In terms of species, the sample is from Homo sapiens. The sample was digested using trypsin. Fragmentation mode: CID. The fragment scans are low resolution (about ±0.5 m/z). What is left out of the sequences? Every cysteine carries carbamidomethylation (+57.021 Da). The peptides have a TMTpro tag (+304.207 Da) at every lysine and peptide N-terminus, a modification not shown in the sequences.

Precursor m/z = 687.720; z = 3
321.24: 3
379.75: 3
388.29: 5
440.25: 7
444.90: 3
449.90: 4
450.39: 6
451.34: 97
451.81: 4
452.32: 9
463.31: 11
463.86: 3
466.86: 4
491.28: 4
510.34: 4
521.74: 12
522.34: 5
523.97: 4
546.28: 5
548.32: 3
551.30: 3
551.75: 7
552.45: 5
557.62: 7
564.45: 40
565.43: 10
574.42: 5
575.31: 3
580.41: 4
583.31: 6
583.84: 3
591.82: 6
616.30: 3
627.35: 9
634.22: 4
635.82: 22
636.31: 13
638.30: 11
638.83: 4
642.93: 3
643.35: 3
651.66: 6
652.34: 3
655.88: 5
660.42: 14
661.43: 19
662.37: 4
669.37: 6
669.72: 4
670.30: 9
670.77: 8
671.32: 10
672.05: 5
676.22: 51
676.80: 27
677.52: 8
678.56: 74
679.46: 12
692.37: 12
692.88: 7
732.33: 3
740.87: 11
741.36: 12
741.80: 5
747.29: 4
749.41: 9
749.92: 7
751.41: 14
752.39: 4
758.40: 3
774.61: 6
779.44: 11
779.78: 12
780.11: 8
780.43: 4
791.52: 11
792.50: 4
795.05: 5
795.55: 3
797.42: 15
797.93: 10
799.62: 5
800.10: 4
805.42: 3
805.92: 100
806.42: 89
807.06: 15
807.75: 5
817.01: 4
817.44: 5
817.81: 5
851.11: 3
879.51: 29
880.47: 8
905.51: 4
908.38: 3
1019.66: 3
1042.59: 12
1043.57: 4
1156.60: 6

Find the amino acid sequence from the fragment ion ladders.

Charge 3+ and m/z 687.720 put the neutral mass of the precursor at 2060.138 Da.

Stepping through the y ions from the C-terminus, beginning from water plus a proton (19.018):
y1 451.34: +432.32 = K(+304.21)
y2 564.45: +113.11 = L/I
y3 678.56: +114.11 = N
y4 791.52: +112.96 = L/I
y5 905.51: +113.99 = N
y6 1019.66: +114.15 = N
What is left from the last y ion to MH+: 1041.49 = an unresolved gap

b-ion ladder, read starting at the N-terminus, from a single proton (1.007):
b1 491.28: +490.27 = W with the terminal +304.21
b2 638.30: +147.02 = perhaps F, or M(+15.99)
b3 751.41: +113.11 = L/I
b4 879.51: +128.10 = Q
b5 1042.59: +163.08 = Y
b6 1156.60: +114.01 = N

From these steps alone: W<gap 147.02>LQYNNLNLK. Mass does not tell L from I, so L stands for either.

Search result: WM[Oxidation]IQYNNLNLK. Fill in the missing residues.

Gap 147.02 -> M[Oxidation] (147.035)
Its calculated mass is 2060.137 Da, and the precursor gives 2060.138.

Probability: 0.99
Annotation: y1 (451.34), a1 (463.31), b1 (491.28), y6²⁺ (510.34), b5²⁺ (521.74), y2 (564.45), y2 M+1 (565.43), b7²⁺ (635.82), b2 (638.30), y8²⁺ (655.88), y3-H2O (660.42), y3-NH3 (661.43), y3-NH3 M+1 (662.37), y3 (678.56), y3 M+1 (679.46), b8²⁺ (692.37), b9²⁺ (749.41), b3 (751.41), b3 M+1 (752.39), y4 (791.52), y4 M+1 (792.50), b10²⁺ (805.92), b4 (879.51), b4 M+1 (880.47), y5 (905.51), y6 (1019.66), b5 (1042.59), b5 M+1 (1043.57), b6 (1156.60)